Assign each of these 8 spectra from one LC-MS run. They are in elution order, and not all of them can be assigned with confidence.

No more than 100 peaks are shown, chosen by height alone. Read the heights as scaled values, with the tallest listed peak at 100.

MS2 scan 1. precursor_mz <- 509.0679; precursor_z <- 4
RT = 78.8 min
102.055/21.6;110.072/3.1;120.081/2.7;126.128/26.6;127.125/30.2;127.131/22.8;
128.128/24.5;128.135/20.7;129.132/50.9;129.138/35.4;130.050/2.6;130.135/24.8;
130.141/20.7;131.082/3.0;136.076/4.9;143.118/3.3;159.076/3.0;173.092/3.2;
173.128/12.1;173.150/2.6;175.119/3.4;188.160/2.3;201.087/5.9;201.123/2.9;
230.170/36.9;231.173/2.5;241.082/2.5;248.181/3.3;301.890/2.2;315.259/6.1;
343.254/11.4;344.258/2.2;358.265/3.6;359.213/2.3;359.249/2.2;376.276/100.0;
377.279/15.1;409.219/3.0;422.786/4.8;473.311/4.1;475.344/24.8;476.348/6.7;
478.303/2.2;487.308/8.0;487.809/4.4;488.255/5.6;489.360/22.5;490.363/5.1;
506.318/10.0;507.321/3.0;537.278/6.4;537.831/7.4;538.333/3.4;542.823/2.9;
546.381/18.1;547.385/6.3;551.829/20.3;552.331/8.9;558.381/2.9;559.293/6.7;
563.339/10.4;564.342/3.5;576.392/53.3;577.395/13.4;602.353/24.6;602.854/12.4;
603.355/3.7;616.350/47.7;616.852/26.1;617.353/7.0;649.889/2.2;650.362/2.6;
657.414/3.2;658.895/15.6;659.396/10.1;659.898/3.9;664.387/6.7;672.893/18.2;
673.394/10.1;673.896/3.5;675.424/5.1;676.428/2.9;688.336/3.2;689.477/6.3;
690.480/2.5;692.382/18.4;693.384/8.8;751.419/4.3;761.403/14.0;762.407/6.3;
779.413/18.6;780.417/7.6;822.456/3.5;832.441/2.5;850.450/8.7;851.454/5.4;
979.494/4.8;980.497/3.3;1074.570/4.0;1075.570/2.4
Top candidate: [TMT6plex]-KK[TMT6plex]EEEELISLK[TMT6plex], probable, 90%; else K[TMT6plex]K[TMT6plex]EEEELISLK[TMT6plex], outside chance, 10%
Localization is not certain.
Chemical formula: C83[13C]12H164N17[15N]3O27
Precursor error: +1.8 ppm
Protein match: Troponin T, cardiac muscle (Tnnt2, P50752)
What each peak is, taking the likeliest candidate: 102.055 = imm(E), 126.128 = reporter ion, 127.125 = reporter ion, 127.131 = reporter ion, 128.128 = reporter ion, 128.135 = reporter ion, 129.132 = reporter ion, 129.138 = reporter ion, 130.135 = reporter ion, 130.141 = reporter ion, 173.128 = internal IS-CO, 201.123 = internal IS, 230.170 = cleaved tag, 231.173 = cleaved tag isotope, 358.265 = b1, 359.249 = y1-NH3, 376.276 = y1, 377.279 = y1 isotope, 422.786 = b3 2+, 478.303 = b4-H2O 2+, 487.308 = b4 2+, 487.809 = b4 2+ isotope, 489.360 = y2, 490.363 = y2 isotope, 542.823 = b5-H2O 2+, 551.829 = b5 2+, 552.331 = b5 2+ isotope, 558.381 = y3-H2O, 576.392 = y3, 577.395 = y3 isotope, 616.350 = b6 2+, 616.852 = b6 2+ isotope, 617.353 = b6 2+ 2nd isotope, 672.893 = b7 2+, 673.394 = b7 2+ isotope, 673.896 = b7 2+ 2nd isotope, 689.477 = y4, 690.480 = y4 isotope

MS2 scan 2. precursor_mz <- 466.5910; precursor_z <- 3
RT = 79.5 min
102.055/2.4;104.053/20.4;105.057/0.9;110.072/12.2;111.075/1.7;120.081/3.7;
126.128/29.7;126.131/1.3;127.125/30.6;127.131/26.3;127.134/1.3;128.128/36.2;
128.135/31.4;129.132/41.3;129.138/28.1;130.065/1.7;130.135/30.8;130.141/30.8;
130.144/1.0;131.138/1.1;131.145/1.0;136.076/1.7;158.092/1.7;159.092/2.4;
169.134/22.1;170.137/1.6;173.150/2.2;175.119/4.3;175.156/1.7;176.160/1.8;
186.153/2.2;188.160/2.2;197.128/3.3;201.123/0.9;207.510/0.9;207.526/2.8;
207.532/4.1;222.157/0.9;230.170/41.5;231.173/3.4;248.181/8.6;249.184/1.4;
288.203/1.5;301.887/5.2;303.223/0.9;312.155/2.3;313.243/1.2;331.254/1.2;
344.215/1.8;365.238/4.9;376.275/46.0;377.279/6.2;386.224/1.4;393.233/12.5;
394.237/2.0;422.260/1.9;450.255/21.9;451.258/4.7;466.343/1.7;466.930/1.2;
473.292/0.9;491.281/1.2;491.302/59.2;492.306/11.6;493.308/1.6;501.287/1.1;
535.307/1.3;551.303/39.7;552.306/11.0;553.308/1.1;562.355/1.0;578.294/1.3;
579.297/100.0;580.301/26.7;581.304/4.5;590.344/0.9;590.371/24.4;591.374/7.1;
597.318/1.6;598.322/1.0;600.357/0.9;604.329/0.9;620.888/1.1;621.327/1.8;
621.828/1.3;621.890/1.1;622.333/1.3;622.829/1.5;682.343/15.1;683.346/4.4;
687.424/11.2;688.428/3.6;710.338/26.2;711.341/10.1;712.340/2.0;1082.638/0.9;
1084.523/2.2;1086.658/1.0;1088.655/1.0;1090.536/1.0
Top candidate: [TMT6plex]-YGEMPVDK[TMT6plex] via the M+1 peak, secure, 99%
Chemical formula: C57[13C]8H103N11[15N]2O18S
Protein match: Scaffold protein ILK (Ilk, O55222)
What each peak is: 102.055 = imm(E), 104.053 = imm(M), 105.057 = imm(M) isotope, 126.128 = reporter ion, 126.131 = reporter ion, 127.125 = reporter ion, 127.131 = reporter ion, 127.134 = reporter ion, 128.128 = reporter ion, 128.135 = reporter ion, 129.132 = reporter ion, 129.138 = reporter ion, 130.135 = reporter ion, 130.141 = reporter ion, 130.144 = reporter ion, 131.138 = reporter ion, 131.145 = reporter ion, 136.076 = imm(Y), 169.134 = internal PV-CO, 170.137 = internal PV-CO isotope, 197.128 = internal PV, 230.170 = cleaved tag, 231.173 = cleaved tag isotope, 312.155 = internal PVD, 344.215 = y4 2+, 365.238 = a1, 376.275 = y1, 377.279 = y1 isotope, 393.233 = b1, 394.237 = b1 isotope, 422.260 = a2, 450.255 = b2, 451.258 = b2 isotope, 473.292 = y2-H2O, 491.302 = y2, 492.306 = y2 isotope, 493.308 = y2 2nd isotope, 551.303 = a3, 552.306 = a3 isotope, 553.308 = a3 2nd isotope, 579.297 = b3, 580.301 = b3 isotope, 581.304 = b3 2nd isotope, 590.371 = y3, 591.374 = y3 isotope, 682.343 = a4, 683.346 = a4 isotope, 687.424 = y4, 688.428 = y4 isotope, 710.338 = b4, 711.341 = b4 isotope, 712.340 = b4 2nd isotope

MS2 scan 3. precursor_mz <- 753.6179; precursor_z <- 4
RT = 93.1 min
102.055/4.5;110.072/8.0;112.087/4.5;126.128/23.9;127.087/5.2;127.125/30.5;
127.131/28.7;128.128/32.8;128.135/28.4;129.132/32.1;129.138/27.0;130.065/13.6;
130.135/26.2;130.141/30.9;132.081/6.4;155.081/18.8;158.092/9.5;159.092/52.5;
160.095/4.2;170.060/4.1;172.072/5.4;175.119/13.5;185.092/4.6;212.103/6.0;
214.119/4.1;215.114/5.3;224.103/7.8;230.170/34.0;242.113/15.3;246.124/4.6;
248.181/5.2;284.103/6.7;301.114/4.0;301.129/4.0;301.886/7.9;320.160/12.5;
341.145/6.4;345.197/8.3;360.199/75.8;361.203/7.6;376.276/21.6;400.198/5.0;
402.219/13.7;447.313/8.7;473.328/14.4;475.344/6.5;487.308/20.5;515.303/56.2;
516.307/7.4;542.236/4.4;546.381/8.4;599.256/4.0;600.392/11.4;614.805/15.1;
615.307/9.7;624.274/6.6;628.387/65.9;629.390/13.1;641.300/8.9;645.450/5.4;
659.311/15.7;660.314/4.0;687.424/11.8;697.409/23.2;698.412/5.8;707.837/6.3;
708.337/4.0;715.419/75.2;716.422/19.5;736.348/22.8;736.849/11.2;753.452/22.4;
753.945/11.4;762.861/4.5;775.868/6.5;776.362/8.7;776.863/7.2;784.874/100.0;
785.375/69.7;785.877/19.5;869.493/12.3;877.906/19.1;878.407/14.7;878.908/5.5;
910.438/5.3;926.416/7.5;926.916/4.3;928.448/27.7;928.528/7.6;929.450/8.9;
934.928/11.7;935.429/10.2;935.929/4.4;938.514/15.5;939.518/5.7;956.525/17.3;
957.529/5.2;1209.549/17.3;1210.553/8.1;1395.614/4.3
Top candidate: [TMT6plex]-DGLLSPGSWNGEPGGEGSRPATPSDGAGR via the M+1 peak, secure, 99%
Chemical formula: C123[13C]4H197N38[15N]O46
Protein match: Junctophilin-2 (Jph2, Q9ET78)
What each peak is: 102.055 = imm(E), 112.087 = imm(R-NH3), 126.128 = reporter ion, 127.087 = internal PG-CO, 127.125 = reporter ion, 127.131 = reporter ion, 128.128 = reporter ion, 128.135 = reporter ion, 129.132 = reporter ion, 129.138 = reporter ion, 130.135 = reporter ion, 130.141 = reporter ion, 155.081 = internal PG, 158.092 = y1-NH3, 159.092 = imm(W), 160.095 = imm(W) isotope, 172.072 = internal NG, 175.119 = y1, 185.092 = internal SP, 212.103 = internal PGG, 215.114 = y2-NH3, 224.103 = internal SPG-H2O, 230.170 = cleaved tag, 242.113 = internal SPG, 301.114 = internal NGE, 301.129 = internal WN, 341.145 = internal GEPG, 345.197 = b1, 360.199 = y4, 361.203 = y4 isotope, 402.219 = b2, 487.308 = a3, 515.303 = b3, 516.307 = b3 isotope, 542.236 = internal PGSWN, 599.256 = internal PGSWNG, 600.392 = a4, 614.805 = y13 2+, 615.307 = y13 2+ isotope, 628.387 = b4, 629.390 = b4 isotope, 641.300 = y7-H2O, 659.311 = y7, 660.314 = y7 isotope, 687.424 = a5, 697.409 = b5-H2O, 698.412 = b5-H2O isotope, 707.837 = y15 2+, 708.337 = y15 2+ isotope, 715.419 = b5, 716.422 = b5 isotope, 736.348 = y16 2+, 736.849 = y16 2+ isotope, 775.868 = y17-H2O 2+, 776.362 = y17-NH3 2+, 776.863 = y17-NH3 2+ isotope, 784.874 = y17 2+, 785.375 = y17 2+ isotope, 785.877 = y17 2+ 2nd isotope, 869.493 = b7, 877.906 = y19 2+, 878.407 = y19 2+ isotope, 878.908 = y19 2+ 2nd isotope, 910.438 = y10-H2O, 926.416 = y20-NH3 2+, 926.916 = y20-NH3 2+ isotope, 928.448 = y10, 928.528 = a8, 929.450 = y10 isotope, 934.928 = y20 2+, 935.429 = y20 2+ isotope, 935.929 = y20 2+ 2nd isotope, 938.514 = b8-H2O, 939.518 = b8-H2O isotope, 956.525 = b8, 957.529 = b8 isotope

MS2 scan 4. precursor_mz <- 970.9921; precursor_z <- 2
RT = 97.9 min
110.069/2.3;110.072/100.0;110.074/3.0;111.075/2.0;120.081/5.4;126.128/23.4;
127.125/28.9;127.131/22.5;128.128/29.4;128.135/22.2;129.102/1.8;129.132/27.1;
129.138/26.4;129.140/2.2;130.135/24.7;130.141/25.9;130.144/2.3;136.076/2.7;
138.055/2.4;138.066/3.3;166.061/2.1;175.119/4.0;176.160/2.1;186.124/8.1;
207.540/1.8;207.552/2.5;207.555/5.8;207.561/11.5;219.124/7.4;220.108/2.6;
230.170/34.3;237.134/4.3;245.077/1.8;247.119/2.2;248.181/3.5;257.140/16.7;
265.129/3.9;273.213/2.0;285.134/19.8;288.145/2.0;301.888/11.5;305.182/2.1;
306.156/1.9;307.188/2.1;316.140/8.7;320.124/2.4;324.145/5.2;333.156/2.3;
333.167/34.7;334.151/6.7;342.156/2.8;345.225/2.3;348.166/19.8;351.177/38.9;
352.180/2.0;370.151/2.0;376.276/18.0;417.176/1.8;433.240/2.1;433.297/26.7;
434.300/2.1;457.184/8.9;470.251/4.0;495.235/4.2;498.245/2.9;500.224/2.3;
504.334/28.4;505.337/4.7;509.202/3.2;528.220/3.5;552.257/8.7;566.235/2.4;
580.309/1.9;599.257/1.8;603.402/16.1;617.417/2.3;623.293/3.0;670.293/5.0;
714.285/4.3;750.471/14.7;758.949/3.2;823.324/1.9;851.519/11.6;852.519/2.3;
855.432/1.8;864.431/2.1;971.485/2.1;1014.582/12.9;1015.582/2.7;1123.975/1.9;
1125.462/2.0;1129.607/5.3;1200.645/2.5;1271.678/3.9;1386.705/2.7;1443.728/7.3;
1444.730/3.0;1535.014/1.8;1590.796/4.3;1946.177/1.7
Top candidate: NVHFGDAADYTFVAGK[TMT6plex], secure, 99%
Chemical formula: C86[13C]4H130N21[15N]O26
Precursor error: +3.4 ppm
Protein match: Titin (Ttn, A2ASS6)
What each peak is: 110.072 = imm(H), 111.075 = imm(H) isotope, 120.081 = imm(F), 126.128 = reporter ion, 127.125 = reporter ion, 127.131 = reporter ion, 128.128 = reporter ion, 128.135 = reporter ion, 129.132 = reporter ion, 129.138 = reporter ion, 129.140 = reporter ion, 130.135 = reporter ion, 130.141 = reporter ion, 130.144 = reporter ion, 136.076 = imm(Y), 186.124 = a2, 230.170 = cleaved tag, 237.134 = internal VH, 257.140 = internal HF-CO, 285.134 = internal HF, 320.124 = internal FGD, 333.167 = b3-H2O, 334.151 = b3-NH3, 342.156 = internal HFG, 351.177 = b3, 352.180 = b3 isotope, 376.276 = y1, 433.297 = y2, 434.300 = y2 isotope, 457.184 = internal HFGD, 470.251 = a4, 498.245 = b4, 504.334 = y3, 505.337 = y3 isotope, 603.402 = y4, 670.293 = b6, 750.471 = y5, 851.519 = y6, 852.519 = y6 isotope, 855.432 = y14-H2O 2+, 864.431 = y14 2+, 1014.582 = y7, 1015.582 = y7 isotope, 1129.607 = y8, 1200.645 = y9, 1271.678 = y10, 1386.705 = y11, 1443.728 = y12, 1444.730 = y12 isotope, 1590.796 = y13

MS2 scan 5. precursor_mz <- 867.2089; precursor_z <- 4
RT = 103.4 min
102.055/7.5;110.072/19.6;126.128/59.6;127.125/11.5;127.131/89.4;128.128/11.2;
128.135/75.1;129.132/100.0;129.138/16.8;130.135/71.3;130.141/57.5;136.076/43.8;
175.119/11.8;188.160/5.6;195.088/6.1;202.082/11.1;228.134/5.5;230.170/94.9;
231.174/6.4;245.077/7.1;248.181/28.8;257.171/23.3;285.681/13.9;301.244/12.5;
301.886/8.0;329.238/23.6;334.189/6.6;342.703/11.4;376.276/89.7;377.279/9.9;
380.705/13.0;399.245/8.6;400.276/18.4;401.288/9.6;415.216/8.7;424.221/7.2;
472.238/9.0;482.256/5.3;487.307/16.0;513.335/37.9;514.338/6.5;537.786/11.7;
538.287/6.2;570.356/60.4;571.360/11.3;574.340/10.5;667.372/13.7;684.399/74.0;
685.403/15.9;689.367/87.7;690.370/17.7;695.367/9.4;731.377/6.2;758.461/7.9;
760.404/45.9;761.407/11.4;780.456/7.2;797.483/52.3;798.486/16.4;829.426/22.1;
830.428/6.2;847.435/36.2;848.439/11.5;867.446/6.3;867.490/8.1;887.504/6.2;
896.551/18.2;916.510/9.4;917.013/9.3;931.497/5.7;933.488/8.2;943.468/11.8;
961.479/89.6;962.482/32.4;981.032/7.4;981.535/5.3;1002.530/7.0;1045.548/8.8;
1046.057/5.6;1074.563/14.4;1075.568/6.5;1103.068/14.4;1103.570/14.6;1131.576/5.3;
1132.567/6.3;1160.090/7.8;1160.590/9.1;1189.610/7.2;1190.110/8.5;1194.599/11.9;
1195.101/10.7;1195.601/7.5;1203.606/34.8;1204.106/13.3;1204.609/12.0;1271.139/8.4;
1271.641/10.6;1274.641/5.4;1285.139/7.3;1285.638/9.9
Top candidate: [TMT6plex]-VASSDASNIEASIK[TMT6plex]EEDNSYVINGHK[TMT6plex] via the M+1 peak, secure, 99%
Chemical formula: C140[13C]12H245N36[15N]3O52
Protein match: Acyl-Coenzyme A dehydrogenase family, member 12 (Acad12, D3Z7X0)
What each peak is: 102.055 = imm(E), 110.072 = imm(H), 126.128 = reporter ion, 127.125 = reporter ion, 127.131 = reporter ion, 128.128 = reporter ion, 128.135 = reporter ion, 129.132 = reporter ion, 129.138 = reporter ion, 130.135 = reporter ion, 130.141 = reporter ion, 136.076 = imm(Y), 195.088 = internal GH, 202.082 = internal SN, 228.134 = internal NI, 230.170 = cleaved tag, 231.174 = cleaved tag isotope, 245.077 = internal ED, 257.171 = y2 2+, 285.681 = y3 2+, 301.244 = a1, 329.238 = b1, 334.189 = y4-NH3 2+, 342.703 = y4 2+, 376.276 = y1, 377.279 = y1 isotope, 399.245 = y5 2+, 400.276 = b2, 487.307 = b3, 513.335 = y2, 514.338 = y2 isotope, 570.356 = y3, 571.360 = y3 isotope, 574.340 = b4, 667.372 = y4-NH3, 684.399 = y4, 685.403 = y4 isotope, 689.367 = b5, 690.370 = b5 isotope, 731.377 = internal K[TMT6plex]EED, 760.404 = b6, 761.407 = b6 isotope, 780.456 = y5-NH3, 797.483 = y5, 798.486 = y5 isotope, 829.426 = b7-H2O, 830.428 = b7-H2O isotope, 847.435 = b7, 848.439 = b7 isotope, 896.551 = y6, 916.510 = b14 2+, 917.013 = b14 2+ isotope, 933.488 = a8, 943.468 = b8-H2O, 961.479 = b8, 962.482 = b8 isotope, 981.032 = b15 2+, 981.535 = b15 2+ isotope, 1045.548 = b16 2+, 1046.057 = b16 2+ isotope, 1074.563 = b9, 1075.568 = b9 isotope, 1103.068 = b17 2+, 1103.570 = b17 2+ isotope, 1160.090 = b18 2+, 1160.590 = b18 2+ isotope, 1194.599 = b19-H2O 2+, 1195.101 = b19-H2O 2+ isotope, 1195.601 = b19-H2O 2+ 2nd isotope, 1203.606 = b10, 1204.609 = b10 isotope, 1274.641 = b11, 1285.139 = b20 2+, 1285.638 = b20 2+ isotope

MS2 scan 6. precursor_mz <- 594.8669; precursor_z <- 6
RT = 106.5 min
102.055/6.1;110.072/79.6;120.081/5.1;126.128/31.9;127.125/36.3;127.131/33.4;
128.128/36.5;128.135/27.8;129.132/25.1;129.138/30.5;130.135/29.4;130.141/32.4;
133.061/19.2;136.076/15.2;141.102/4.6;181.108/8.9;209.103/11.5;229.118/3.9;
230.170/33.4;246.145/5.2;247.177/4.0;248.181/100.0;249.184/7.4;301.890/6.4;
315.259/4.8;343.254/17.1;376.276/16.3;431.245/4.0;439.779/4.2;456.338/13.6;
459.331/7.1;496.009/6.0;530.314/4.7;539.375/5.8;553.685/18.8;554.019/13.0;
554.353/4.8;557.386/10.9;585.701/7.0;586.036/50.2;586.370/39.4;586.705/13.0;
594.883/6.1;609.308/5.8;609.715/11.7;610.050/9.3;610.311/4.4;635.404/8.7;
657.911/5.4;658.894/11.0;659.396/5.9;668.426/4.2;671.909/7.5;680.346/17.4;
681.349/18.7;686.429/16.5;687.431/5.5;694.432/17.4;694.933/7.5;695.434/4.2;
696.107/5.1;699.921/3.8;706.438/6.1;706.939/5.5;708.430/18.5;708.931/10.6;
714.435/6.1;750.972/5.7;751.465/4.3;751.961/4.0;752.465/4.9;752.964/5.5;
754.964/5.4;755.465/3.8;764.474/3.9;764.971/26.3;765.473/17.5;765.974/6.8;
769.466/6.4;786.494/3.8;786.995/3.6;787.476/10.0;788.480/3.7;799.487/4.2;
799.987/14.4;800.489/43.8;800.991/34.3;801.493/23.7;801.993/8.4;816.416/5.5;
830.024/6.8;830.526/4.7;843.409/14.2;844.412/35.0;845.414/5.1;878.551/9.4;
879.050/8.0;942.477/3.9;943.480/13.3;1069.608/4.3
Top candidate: [TMT6plex]-VK[TMT6plex]LLTETVNSVIAHAPPSAQEALK[TMT6plex]K[TMT6plex] via the M+3 peak, probable, 85%
Chemical formula: C150[13C]16H282N36[15N]4O44
Protein match: Dystrophin (Dmd, P11531)
What each peak is: 102.055 = imm(E), 110.072 = imm(H), 126.128 = reporter ion, 127.125 = reporter ion, 127.131 = reporter ion, 128.128 = reporter ion, 128.135 = reporter ion, 129.132 = reporter ion, 129.138 = reporter ion, 130.135 = reporter ion, 130.141 = reporter ion, 230.170 = cleaved tag, 376.276 = y1, 459.331 = y4 2+, 657.911 = y8-H2O 2+, 706.438 = y9-H2O 2+, 706.939 = y9-H2O 2+ isotope, 754.964 = y10-H2O 2+, 755.465 = y10-H2O 2+ isotope, 799.487 = y11 2+, 799.987 = y11 2+ isotope, 800.489 = y11 2+ 2nd isotope, 800.991 = y11 2+ 3rd isotope, 878.551 = b12 2+, 879.050 = b12 2+ isotope

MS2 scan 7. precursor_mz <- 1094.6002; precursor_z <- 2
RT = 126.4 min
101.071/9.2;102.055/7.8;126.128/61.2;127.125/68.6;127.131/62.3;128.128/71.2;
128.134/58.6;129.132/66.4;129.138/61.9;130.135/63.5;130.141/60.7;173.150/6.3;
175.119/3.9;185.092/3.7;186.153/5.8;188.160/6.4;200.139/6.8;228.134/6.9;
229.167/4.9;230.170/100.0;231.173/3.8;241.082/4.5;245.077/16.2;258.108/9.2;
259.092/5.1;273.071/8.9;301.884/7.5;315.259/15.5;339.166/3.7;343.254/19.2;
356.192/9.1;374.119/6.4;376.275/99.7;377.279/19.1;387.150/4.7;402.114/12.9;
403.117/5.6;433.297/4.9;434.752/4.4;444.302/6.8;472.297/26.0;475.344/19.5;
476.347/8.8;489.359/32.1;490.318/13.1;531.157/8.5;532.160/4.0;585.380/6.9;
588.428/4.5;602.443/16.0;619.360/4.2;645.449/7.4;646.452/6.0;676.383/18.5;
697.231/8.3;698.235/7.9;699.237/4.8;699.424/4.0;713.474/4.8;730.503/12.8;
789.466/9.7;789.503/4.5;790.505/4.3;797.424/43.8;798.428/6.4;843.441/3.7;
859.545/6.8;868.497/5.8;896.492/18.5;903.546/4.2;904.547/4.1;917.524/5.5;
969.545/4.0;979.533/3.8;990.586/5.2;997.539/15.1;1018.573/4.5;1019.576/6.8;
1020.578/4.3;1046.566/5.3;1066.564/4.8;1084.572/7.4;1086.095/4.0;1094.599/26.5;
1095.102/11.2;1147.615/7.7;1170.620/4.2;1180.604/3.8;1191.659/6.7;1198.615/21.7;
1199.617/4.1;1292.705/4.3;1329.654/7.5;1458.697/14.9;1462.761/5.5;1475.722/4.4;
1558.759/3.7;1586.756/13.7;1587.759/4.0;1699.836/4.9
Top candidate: [TMT6plex]-LELD[Dehydrated]DVTSNMEQIIK[TMT6plex], uncertain, 45%; else [TMT6plex]-LELDD[Dehydrated]VTSNMEQIIK[TMT6plex], uncertain, 45%
Localization is not certain.
What each peak is, taking the likeliest candidate: 101.071 = imm(Q), 102.055 = imm(E), 126.128 = reporter ion, 127.125 = reporter ion, 127.131 = reporter ion, 128.128 = reporter ion, 128.134 = reporter ion, 129.132 = reporter ion, 129.138 = reporter ion, 130.135 = reporter ion, 130.141 = reporter ion, 230.170 = cleaved tag, 231.173 = cleaved tag isotope, 258.108 = internal EQ, 315.259 = a1, 343.254 = b1, 376.275 = y1, 377.279 = y1 isotope, 444.302 = a2, 472.297 = b2, 489.359 = y2, 585.380 = b3, 602.443 = y3, 713.474 = y4-NH3, 730.503 = y4, 797.424 = b5, 798.428 = b5 isotope, 859.545 = y5, 868.497 = a6, 896.492 = b6, 969.545 = a7, 979.533 = b7-H2O, 990.586 = y6, 997.539 = b7, 1066.564 = b8-H2O, 1084.572 = b8, 1094.599 = p 2+, 1095.102 = p 2+ isotope, 1170.620 = a9, 1180.604 = b9-H2O, 1191.659 = y8, 1198.615 = b9, 1199.617 = b9 isotope, 1292.705 = y9, 1329.654 = b10, 1458.697 = b11, 1558.759 = a12, 1586.756 = b12, 1587.759 = b12 isotope, 1699.836 = b13

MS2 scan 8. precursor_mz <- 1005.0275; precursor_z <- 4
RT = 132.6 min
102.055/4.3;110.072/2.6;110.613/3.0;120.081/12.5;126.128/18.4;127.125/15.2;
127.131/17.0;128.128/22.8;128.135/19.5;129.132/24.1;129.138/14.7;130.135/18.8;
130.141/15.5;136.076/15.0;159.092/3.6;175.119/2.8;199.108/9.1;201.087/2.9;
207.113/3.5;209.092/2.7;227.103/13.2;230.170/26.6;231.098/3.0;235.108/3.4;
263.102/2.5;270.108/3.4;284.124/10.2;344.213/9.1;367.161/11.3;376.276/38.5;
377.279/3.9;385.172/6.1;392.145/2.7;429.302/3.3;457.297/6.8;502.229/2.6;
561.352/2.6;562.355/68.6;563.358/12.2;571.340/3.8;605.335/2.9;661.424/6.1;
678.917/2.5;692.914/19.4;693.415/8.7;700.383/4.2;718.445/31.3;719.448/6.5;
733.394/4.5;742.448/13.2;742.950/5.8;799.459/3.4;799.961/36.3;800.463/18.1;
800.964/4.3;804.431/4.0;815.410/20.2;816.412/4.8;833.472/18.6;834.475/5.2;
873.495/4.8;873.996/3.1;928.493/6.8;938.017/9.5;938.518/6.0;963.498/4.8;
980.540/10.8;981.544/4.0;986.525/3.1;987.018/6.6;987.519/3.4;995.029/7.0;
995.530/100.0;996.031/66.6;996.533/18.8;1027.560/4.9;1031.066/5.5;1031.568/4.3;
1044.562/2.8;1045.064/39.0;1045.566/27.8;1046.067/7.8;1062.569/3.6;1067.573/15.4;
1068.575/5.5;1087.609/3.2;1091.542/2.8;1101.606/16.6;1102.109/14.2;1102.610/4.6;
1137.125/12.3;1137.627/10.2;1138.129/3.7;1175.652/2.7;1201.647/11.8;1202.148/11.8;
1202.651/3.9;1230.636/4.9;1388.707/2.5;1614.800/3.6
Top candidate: [TMT6plex]-NINEDIVK[TMT6plex]VDFEDVIAEPEGTYSFDGVWK[TMT6plex] via the M+1 peak, secure, 99%
Chemical formula: C175[13C]12H282N37[15N]3O57
Protein match: Caveolin-3 (Cav3, P51637)
What each peak is: 102.055 = imm(E), 120.081 = imm(F), 126.128 = reporter ion, 127.125 = reporter ion, 127.131 = reporter ion, 128.128 = reporter ion, 128.135 = reporter ion, 129.132 = reporter ion, 129.138 = reporter ion, 130.135 = reporter ion, 130.141 = reporter ion, 136.076 = imm(Y), 159.092 = imm(W), 199.108 = internal EP-CO, 201.087 = internal AE, 207.113 = internal SF-CO, 209.092 = internal EP-H2O, 227.103 = internal EP, 230.170 = cleaved tag, 235.108 = internal SF, 263.102 = internal DF, 284.124 = internal PEG, 344.213 = b1, 376.276 = y1, 377.279 = y1 isotope, 385.172 = internal PEGT, 392.145 = internal DFE, 429.302 = a2, 457.297 = b2, 562.355 = y2, 563.358 = y2 isotope, 571.340 = b3, 661.424 = y3, 692.914 = b8 2+, 693.415 = b8 2+ isotope, 700.383 = b4, 718.445 = y4, 719.448 = y4 isotope, 742.448 = b9 2+, 742.950 = b9 2+ isotope, 799.961 = b10 2+, 800.463 = b10 2+ isotope, 800.964 = b10 2+ 2nd isotope, 815.410 = b5, 816.412 = b5 isotope, 833.472 = y5, 834.475 = y5 isotope, 873.495 = b11 2+, 873.996 = b11 2+ isotope, 928.493 = b6, 938.017 = b12 2+, 938.518 = b12 2+ isotope, 980.540 = y6, 981.544 = y6 isotope, 986.525 = b13-H2O 2+, 987.018 = b13-NH3 2+, 987.519 = b13-NH3 2+ isotope, 995.530 = b13 2+, 996.031 = b13 2+ isotope, 996.533 = b13 2+ 2nd isotope, 1027.560 = b7, 1045.064 = b14 2+, 1045.566 = b14 2+ isotope, 1046.067 = b14 2+ 2nd isotope, 1067.573 = y7, 1068.575 = y7 isotope, 1101.606 = b15 2+, 1102.109 = b15 2+ isotope, 1102.610 = b15 2+ 2nd isotope, 1137.125 = b16 2+, 1137.627 = b16 2+ isotope, 1138.129 = b16 2+ 2nd isotope, 1201.647 = b17 2+, 1202.148 = b17 2+ isotope, 1202.651 = b17 2+ 2nd isotope, 1230.636 = y8, 1388.707 = y10, 1614.800 = y12

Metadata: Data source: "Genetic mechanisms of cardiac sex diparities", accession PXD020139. The sample analysed here came from Mus musculus. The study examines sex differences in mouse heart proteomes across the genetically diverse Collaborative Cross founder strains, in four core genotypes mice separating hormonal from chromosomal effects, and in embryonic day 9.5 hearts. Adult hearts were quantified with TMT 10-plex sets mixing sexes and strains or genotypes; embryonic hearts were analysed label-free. Recorded for this sample: material: heart; mixed conditions: sexes and strains or genotypes in one TMT set; fraction: 3. The peptides result from digestion with trypsin. Spectra were recorded on Q Exactive HF using HCD fragmentation.